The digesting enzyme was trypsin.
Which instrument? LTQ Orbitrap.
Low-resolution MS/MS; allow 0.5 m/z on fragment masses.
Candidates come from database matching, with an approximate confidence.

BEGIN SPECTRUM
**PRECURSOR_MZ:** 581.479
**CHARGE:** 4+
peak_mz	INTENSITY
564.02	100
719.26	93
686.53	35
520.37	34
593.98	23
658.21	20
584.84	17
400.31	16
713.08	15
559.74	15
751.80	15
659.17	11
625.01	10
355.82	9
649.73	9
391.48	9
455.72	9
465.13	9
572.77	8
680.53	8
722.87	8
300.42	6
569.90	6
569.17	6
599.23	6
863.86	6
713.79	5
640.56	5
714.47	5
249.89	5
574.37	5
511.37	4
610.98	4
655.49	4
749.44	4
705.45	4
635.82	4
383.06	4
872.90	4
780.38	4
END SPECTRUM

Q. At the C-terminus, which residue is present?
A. Residue: arginine (R).

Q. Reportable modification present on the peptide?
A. The answer is yes: phosphorylation on S7.

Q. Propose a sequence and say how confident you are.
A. APGQKDS[+79.9663]DEEEEEAETHGER (95%)

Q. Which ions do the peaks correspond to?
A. 391.48 -> b8-H3PO4 2+; 400.31 -> y7 2+; 455.72 -> b9-H3PO4 2+; 465.13 -> b5-NH3 or y8 2+; 520.37 -> b10-H3PO4 2+; 584.84 -> b11-H3PO4 2+ or y10-H2O 2+; 593.98 -> y10 2+; 599.23 -> y5; 658.21 -> y11 2+; 686.53 -> y18-H3PO4 3+; 719.26 -> y18 3+; 722.87 -> y12 2+; 749.44 -> b14-H3PO4 2+; 780.38 -> y13 2+; 863.86 -> y14 2+

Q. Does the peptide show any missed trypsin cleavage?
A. Count: 1. Location: after K5.

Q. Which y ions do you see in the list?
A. y5, y7, y10, y11, y12, y13, y14 and y18.